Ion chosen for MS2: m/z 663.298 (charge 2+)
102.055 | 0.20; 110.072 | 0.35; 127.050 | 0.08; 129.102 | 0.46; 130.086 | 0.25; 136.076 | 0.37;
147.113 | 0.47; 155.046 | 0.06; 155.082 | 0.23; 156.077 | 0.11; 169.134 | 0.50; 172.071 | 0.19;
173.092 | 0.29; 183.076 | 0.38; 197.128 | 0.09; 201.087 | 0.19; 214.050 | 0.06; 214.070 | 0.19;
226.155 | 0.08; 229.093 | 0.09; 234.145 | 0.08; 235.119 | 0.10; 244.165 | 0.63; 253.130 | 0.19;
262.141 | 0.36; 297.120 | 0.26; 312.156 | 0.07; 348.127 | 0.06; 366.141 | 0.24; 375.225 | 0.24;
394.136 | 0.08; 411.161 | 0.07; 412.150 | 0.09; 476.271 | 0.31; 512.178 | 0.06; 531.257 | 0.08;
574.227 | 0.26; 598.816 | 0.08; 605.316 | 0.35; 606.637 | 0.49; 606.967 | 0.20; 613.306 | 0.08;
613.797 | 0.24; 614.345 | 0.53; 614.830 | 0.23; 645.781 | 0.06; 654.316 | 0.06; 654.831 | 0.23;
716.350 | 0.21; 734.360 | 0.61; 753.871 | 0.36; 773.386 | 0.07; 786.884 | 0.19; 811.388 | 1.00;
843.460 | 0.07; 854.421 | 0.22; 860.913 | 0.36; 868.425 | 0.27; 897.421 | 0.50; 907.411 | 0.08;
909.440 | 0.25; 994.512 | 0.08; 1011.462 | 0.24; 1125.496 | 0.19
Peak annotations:
ion	m/z
y1+ +K	147.11
y2+ +D	262.14
y3+ +L	375.23
y4+ +T	476.27
y5+ +E	605.32
y6+ +E	734.36
y7+ +Y	897.42
y8+ +N	1011.46
y9+ +N	1125.50
b2+ +EA	201.09
y1-H2O+	129.10
y1-NH3+	130.09
y6-H2O+	716.35
b2-H2O+	183.08
b3-H2O+	297.12
b4-H2O+	411.16
b4-NH3+	412.15
b5-H2O+	574.23
a1+	102.06
a2+	173.09
imm Y	136.08
ID: EANNYEETLDK
Certainty: 99%
Could also be: none in contention
Molecular formula: C55H84N14O24; Monoisotopic mass: 1324.5783 Da; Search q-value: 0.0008; Protein: Secretogranin-3 (Scg3, P47867); Position in protein: 207-217; Organism: Mus musculus; Order not shown by the fragments: E1-A2

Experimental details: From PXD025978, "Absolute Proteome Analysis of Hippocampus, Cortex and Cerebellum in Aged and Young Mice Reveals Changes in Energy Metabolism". The sample material stems from Mus musculus. Sample details: strain: C57BL/10J; extract: SDS lysate, MED FASP LysC and trypsin digest. The protease here was trypsin. Spectra from Q Exactive HF, fragmentation method HCD.